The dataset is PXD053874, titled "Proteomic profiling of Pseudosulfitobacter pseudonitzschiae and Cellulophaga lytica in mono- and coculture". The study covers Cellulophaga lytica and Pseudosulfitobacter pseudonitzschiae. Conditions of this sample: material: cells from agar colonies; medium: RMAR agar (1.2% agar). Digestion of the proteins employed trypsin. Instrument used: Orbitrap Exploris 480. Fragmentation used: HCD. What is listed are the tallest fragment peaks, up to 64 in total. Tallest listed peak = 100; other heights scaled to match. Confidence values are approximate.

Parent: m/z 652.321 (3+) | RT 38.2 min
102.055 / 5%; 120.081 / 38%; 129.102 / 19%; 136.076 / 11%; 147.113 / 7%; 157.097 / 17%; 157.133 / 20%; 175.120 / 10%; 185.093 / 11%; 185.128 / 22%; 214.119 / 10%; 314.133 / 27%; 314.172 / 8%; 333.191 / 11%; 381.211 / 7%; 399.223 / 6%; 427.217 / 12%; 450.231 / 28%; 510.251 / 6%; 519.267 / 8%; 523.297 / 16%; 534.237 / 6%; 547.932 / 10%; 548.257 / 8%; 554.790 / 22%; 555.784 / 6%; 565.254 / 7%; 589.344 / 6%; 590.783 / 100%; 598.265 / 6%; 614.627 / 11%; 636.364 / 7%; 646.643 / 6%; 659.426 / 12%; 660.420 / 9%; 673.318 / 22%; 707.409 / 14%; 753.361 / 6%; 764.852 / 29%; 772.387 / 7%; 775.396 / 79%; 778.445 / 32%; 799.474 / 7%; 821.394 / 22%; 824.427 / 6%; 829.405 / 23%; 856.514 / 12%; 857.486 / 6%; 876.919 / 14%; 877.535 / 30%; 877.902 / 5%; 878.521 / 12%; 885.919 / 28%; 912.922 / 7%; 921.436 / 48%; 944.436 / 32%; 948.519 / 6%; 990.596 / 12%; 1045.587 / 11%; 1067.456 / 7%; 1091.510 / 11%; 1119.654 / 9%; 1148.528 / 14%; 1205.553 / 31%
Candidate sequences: {"IAELGIYPAVDPLDSTSR plus a calcium ion in place of two protons (+37.947 Da), site not determined": "fairly confident"}
Protein's organism: Cellulophaga lytica
Labelled peaks:
175.120	y1
450.231	y4
565.254	y5
775.396	y7
598.265	y11++
764.852	y14++
821.394	y15++
547.932	y15+++
885.919	y16++
921.436	y17++
614.627	y17+++
185.128	b2
314.172	b3
857.486	b8
876.919	y16-H2O++
912.922	y17-NH3++
157.133	a2
646.643	precursor-NH3+++
102.055	imm. E
136.076	imm. Y